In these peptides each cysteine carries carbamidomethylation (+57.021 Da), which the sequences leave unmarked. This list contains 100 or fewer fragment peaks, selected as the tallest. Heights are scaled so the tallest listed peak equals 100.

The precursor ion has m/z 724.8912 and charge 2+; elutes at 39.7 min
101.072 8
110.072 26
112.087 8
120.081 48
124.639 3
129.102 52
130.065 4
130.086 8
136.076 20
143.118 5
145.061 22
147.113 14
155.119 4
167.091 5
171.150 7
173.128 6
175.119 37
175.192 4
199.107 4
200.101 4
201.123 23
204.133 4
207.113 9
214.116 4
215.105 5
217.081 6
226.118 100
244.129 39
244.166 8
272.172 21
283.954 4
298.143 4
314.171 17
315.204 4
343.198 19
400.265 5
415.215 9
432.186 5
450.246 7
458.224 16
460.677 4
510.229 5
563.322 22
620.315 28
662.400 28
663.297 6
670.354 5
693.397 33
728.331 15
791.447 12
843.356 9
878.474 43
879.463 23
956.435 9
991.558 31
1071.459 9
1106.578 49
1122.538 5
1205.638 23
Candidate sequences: {"[Carbamyl]-TVVDLSEVYKPR": "very strong"}
Molecular formula: C64H105N17O21
Monoisotopic mass: 1447.7671 Da
Cleavages seen: 10 of 11
Protein: Coiled-coil domain-containing protein 93 (CCDC93, Q567U6)
Location: 168-179
Protein's organism: Homo sapiens
Ions assigned: immonium R-17 (112.087), immonium Y (136.076), b1 (145.061), internal LS-28 (173.128), y1 (175.119), internal LS (201.123), internal VD (215.105), internal SE (217.081), b2-18 (226.118), b2 (244.129), y2 (272.172), internal VVD (314.171), a3 (315.204), b3 (343.198), y3 (400.265), b4 (458.224), y5 (662.400), y6 (791.447), y7 (878.474), y8 (991.558), y9 (1106.578)

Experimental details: The sample was sourced from Homo sapiens. Conditions of this sample: material: lung tissue; clinical group: lung squamous cell carcinoma tumor; method: label-free LC-MS/MS, Q Exactive, basic reversed-phase fractionation; fraction: bRPLC fraction 10. Enzymatic digestion was performed using trypsin. Fragment ions were generated by HCD.